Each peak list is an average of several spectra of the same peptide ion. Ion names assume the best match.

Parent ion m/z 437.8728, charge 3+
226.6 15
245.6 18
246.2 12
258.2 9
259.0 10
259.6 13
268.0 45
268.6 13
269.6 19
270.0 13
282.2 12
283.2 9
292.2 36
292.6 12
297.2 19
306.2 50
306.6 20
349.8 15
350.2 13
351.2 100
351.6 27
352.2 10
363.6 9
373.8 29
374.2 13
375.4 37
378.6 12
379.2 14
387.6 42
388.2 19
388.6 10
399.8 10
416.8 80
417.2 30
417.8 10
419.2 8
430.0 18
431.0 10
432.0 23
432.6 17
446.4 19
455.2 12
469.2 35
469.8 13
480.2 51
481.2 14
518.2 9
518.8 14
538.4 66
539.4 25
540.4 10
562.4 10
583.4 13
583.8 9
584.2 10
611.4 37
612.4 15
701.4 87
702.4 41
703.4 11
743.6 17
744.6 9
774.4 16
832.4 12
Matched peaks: y3 (375.4), y4 (538.4), y5 (701.4), y5++ (351.2), y6 (832.4), y6++ (416.8), b5 (480.2), b6 (611.4), b7 (774.4), b7++ (387.6), b8++ (469.2), b9++ (518.8), y2-H2O (258.2), b6++ or b3-H2O (306.2), b5 13C (481.2), y4 13C (539.4), b6 13C (612.4), y5 13C (702.4)
Call: GHEGVMYYVEK (confidence 0.99)
Modifications: none; Formula: C59H86N14O18S; Explained intensity: 51%; Cleavages seen: 5 of 10; Order taken from the database: G1-V5, E10-K11

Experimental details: The sample was sourced from Danio rerio. The method of fragmentation was CID. Expect fragment mass errors of up to 0.5 m/z.